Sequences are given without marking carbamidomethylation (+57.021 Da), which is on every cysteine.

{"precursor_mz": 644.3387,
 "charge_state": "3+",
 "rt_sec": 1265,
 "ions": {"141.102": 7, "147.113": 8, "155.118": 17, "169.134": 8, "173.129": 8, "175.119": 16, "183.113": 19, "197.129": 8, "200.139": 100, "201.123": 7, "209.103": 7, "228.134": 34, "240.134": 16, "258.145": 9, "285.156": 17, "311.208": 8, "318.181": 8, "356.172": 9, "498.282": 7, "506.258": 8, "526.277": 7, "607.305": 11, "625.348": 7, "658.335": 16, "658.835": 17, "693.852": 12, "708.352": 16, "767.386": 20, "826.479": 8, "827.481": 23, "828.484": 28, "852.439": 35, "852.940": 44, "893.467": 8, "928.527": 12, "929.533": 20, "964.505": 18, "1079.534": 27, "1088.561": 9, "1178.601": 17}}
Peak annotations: 175.119 is y(1)+; 506.258 is y(4)+; 607.305 is y(5)+; 708.352 is y(6)+; 893.467 is y(8)+; 964.505 is y(9)+; 1079.534 is y(10)+; 1178.601 is y(11)+; 658.335 is y(12)++; 693.852 is y(13)++; 767.386 is y(14)++; 852.439 is y(16)++; 228.134 is b(2)+; 285.156 is b(3)+; 200.139 is a(2)+; 209.103 is AH internal; 318.181 is GIF internal; 356.172 is FAH internal; 658.835 is y(12)++ 13C; 852.940 is y(16)++ 13C
Leading candidate: NIGIFAHVDAGKTTTTER
Confidence: almost certain, 99%
Other contenders: nothing close
PTMs: none; Chemical formula: C83H135N25O28; Intensity explained: 65%; Source protein: Elongation factor G (fusA, B6ENH1); Taxon: Aliivibrio salmonicida; Neutral mass: 1929.994 Da; Order not shown by the fragments: N1-I2, G11-K12, T15-E17

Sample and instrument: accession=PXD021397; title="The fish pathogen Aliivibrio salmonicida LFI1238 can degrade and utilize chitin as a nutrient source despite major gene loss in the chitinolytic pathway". Biological source: Aliivibrio salmonicida LFI1238. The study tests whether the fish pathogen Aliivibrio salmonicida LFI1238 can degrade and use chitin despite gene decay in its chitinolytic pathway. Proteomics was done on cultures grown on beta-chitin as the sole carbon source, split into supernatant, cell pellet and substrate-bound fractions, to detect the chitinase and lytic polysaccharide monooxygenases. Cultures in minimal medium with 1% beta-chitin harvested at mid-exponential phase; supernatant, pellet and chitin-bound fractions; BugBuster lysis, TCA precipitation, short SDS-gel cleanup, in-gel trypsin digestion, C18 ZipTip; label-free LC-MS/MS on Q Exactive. Conditions of this sample: strain: LFI1238; medium: minimal medium with 1% beta-chitin as sole carbon source; time: mid-exponential phase. enzyme=trypsin. Precursors were fragmented using HCD; instrument: Q Exactive.